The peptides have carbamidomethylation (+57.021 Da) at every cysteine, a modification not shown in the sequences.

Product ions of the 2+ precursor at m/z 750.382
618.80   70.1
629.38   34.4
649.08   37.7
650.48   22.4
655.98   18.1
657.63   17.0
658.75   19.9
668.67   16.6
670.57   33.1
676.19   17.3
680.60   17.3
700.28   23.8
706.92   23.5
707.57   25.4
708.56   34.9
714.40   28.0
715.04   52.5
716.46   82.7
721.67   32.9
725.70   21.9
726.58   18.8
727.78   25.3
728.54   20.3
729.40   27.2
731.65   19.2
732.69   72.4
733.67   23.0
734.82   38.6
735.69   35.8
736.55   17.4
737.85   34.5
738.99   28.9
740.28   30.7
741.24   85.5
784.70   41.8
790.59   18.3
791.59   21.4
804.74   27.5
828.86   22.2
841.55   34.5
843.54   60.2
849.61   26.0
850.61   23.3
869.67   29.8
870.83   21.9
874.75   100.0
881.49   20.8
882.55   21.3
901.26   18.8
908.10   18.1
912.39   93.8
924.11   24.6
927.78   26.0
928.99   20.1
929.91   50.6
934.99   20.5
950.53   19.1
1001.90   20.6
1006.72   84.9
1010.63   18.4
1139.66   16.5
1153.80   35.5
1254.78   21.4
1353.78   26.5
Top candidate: MNTFYDVQQLLK
Estimated probability: 99%
Mods: none
Formula: C68H106N16O20S
Cleavages seen: 6 of 11
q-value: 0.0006
Order not fixed by the main ion series: M1-N2, D6-V7, Q8-L11
Assigned peaks: y5 = 629.38; y7 = 843.54; y8 = 1006.72; y9 = 1153.80; y10 = 1254.78; b11 = 1353.78; prec-H2O^2 = 741.24

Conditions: The origin of the sample is Bacillus subtilis subsp. subtilis str. 168. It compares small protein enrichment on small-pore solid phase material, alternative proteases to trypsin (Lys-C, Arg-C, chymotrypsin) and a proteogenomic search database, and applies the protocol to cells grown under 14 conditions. Recorded for this sample: strain: 168 trp+; material: cells (intracellular proteins); extract: Lys-C digest; method: LTQ Orbitrap Elite, CID. The proteins were cleaved with trypsin. For these spectra the fragmentation method was CID. Fragments were measured at unit resolution, so match them within 0.5 m/z.